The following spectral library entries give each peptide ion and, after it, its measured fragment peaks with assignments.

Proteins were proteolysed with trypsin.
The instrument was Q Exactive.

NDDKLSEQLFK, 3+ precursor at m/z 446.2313
pic 101.070 / 17 Q immonium
pic 102.056 / 26 E immonium
pic 110.072 / 10
pic 120.082 / 70 F immonium
pic 129.066 / 7
pic 129.103 / 100 y1-H2O+
pic 130.050 / 6
pic 130.087 / 42 y1-NH3+
pic 136.076 / 24
pic 143.046 / 4
pic 147.113 / 61 y1+
pic 149.023 / 8
pic 149.045 / 10
pic 157.134 / 9
pic 167.057 / 17
pic 173.129 / 9
pic 175.119 / 9
pic 184.071 / 3
pic 185.056 / 7
pic 189.087 / 4
pic 197.129 / 6
pic 197.165 / 3
pic 199.072 / 5
pic 201.124 / 11
pic 209.093 / 9
pic 214.155 / 4
pic 217.082 / 6
pic 225.044 / 6
pic 226.119 / 11
pic 227.102 / 3
pic 233.165 / 7
pic 240.098 / 4
pic 244.129 / 5
pic 258.108 / 7
pic 276.170 / 8 y2-H2O+
pic 294.182 / 48 y2+
pic 311.051 / 5
pic 345.141 / 8 internal SEQ
pic 359.030 / 21
pic 361.026 / 31
pic 374.173 / 3
pic 379.127 / 6
pic 389.218 / 4 internal QLF
pic 397.138 / 20
pic 407.267 / 19 y3+
pic 430.267 / 3
pic 439.145 / 7
pic 457.244 / 4
pic 458.223 / 8 internal LSEQ
pic 509.237 / 3
pic 510.224 / 4
pic 518.298 / 20 y4-NH3+
pic 535.326 / 7 y4+
pic 629.330 / 7
pic 683.029 / 4
pic 683.340 / 11
pic 685.437 / 4
pic 707.415 / 21
pic 719.052 / 55
pic 751.403 / 16 y6+
pic 864.478 / 10 y7+
pic 865.494 / 6
pic 871.496 / 11
pic 893.482 / 57
Estimated confidence: 0.99

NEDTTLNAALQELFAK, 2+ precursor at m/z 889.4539
pic 102.055 / 21 E immonium
pic 120.081 / 55 F immonium
pic 129.102 / 59 y1-H2O+
pic 130.086 / 17 y1-NH3+
pic 136.076 / 28
pic 147.113 / 32 y1+
pic 175.119 / 17
pic 185.093 / 16
pic 199.072 / 23
pic 202.532 / 17
pic 216.098 / 58 a2+
pic 218.149 / 33 y2+
pic 226.083 / 20 b2-H2O+
pic 244.092 / 100 b2+
pic 297.079 / 16
pic 359.118 / 40 b3+
pic 365.218 / 35 y3+
pic 371.193 / 27 internal LQE
pic 395.949 / 18
pic 411.153 / 16
pic 443.985 / 58
pic 735.415 / 21 y6+
pic 919.507 / 26
pic 1062.963 / 28
pic 1104.583 / 64
pic 1560.490 / 30
Estimated confidence: 0.99

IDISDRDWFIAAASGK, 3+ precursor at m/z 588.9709
pic 101.072 / 4
pic 104.053 / 19
pic 120.082 / 66 F immonium
pic 129.103 / 59 y1-H2O+
pic 130.066 / 9
pic 131.082 / 8
pic 136.076 / 35
pic 147.113 / 24 y1+
pic 159.076 / 17
pic 159.092 / 9 W immonium
pic 171.077 / 4
pic 173.128 / 7
pic 175.119 / 10
pic 183.113 / 9
pic 185.056 / 4
pic 187.109 / 7 y2-NH3+
pic 187.144 / 17
pic 189.087 / 5
pic 197.128 / 11
pic 199.108 / 4
pic 199.181 / 10
pic 200.140 / 8
pic 201.124 / 24 a2+
pic 203.122 / 13
pic 204.135 / 20 y2+
pic 214.119 / 10 internal AAA
pic 215.140 / 7
pic 216.099 / 23
pic 229.119 / 15 b2+
pic 230.078 / 5
pic 231.116 / 7
pic 258.145 / 8
pic 259.166 / 21
pic 275.171 / 8
pic 287.173 / 5
pic 291.168 / 23 y3+
pic 296.196 / 4
pic 315.166 / 5
pic 320.161 / 4
pic 332.110 / 9
pic 362.205 / 11 y4+
pic 371.241 / 8
pic 422.240 / 9
pic 433.241 / 12 y5+
pic 442.462 / 7
pic 504.278 / 12 y6+
pic 521.311 / 5
pic 530.275 / 7
pic 587.280 / 4
pic 596.274 / 15
pic 617.363 / 4 y7+
pic 620.309 / 5
pic 636.337 / 5
pic 660.416 / 12
pic 758.418 / 5
pic 789.468 / 4
pic 852.410 / 7
pic 886.516 / 100
pic 892.431 / 4
pic 920.423 / 6
pic 1010.473 / 4
pic 1056.610 / 6
pic 1149.546 / 5
pic 1219.664 / 12
Estimated confidence: 0.99

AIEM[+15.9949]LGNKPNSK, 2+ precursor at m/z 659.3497
pic 111.312 / 9
pic 129.103 / 47 y1-H2O+
pic 157.134 / 100 a2+
pic 185.129 / 50 b2+
pic 195.078 / 11
pic 234.145 / 18 y2+
pic 247.966 / 8
pic 259.078 / 7
pic 314.170 / 12 b3+
pic 319.762 / 8
pic 348.186 / 6 y3+
pic 404.970 / 7
pic 445.242 / 62 y4+
pic 462.494 / 10
pic 531.247 / 11
pic 744.401 / 69 y7+
pic 832.852 / 15
pic 857.475 / 20 y8+
pic 1109.753 / 14
pic 1127.322 / 16
pic 1300.617 / 24
Estimated confidence: 0.99